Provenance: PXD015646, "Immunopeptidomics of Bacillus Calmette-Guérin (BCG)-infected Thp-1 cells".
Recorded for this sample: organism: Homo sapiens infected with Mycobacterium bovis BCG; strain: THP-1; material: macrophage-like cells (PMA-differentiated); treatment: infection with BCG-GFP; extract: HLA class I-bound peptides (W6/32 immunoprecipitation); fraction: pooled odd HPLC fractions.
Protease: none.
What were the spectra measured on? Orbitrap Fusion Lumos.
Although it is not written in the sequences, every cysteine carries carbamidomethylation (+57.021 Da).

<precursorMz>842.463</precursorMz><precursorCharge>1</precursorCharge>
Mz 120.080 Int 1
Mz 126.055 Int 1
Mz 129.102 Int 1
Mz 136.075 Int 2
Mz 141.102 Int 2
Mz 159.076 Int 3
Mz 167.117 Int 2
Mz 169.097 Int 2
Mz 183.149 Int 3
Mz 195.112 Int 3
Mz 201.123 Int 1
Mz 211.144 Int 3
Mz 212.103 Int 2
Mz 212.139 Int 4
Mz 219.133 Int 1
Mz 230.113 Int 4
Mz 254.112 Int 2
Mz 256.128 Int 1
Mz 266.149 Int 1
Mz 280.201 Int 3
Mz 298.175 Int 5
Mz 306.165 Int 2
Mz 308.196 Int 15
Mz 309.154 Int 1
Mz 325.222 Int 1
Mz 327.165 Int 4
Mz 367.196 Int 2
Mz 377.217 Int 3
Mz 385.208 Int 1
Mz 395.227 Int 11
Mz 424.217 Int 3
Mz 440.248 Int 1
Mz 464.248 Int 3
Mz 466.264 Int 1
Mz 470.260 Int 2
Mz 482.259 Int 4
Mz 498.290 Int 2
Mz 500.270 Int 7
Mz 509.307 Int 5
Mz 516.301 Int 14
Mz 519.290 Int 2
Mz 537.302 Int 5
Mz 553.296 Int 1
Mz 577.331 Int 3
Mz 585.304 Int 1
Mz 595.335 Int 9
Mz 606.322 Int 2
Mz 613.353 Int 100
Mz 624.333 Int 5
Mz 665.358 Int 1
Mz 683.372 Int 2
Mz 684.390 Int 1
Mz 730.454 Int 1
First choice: TGAPPLSSL (confidence 0.90) / TQPPLSLS (confidence 0.10)
The evidence is split between these peptides.
Modifications: none
Formula: C37H63N9O13
Calculated monoisotopic mass: 841.4545 Da
Matched intensity: 78%
Precursor neutral mass: 841.456 Da
What each peak is for the first candidate: 141.10 int(AP-CO), 159.08 b2, 167.12 int(PP-CO), 169.10 int(AP), 183.15 int(PL-CO), 195.11 int(PP), 201.12 y2-H2O, 211.14 int(PL), 219.13 y2, 230.11 b3, 266.15 int(APP), 298.18 int(PLS), 306.17 y3, 308.20 int(PPL), 309.15 b4-H2O, 327.17 b4, 385.21 int(PLSS), 395.23 int(PPLS), 424.22 b5, 482.26 int(PPLSS), 498.29 y5-H2O, 509.31 a6, 516.30 y5, 519.29 b6-H2O, 537.30 b6, 606.32 b7-H2O, 613.35 y6, 624.33 b7, 684.39 y7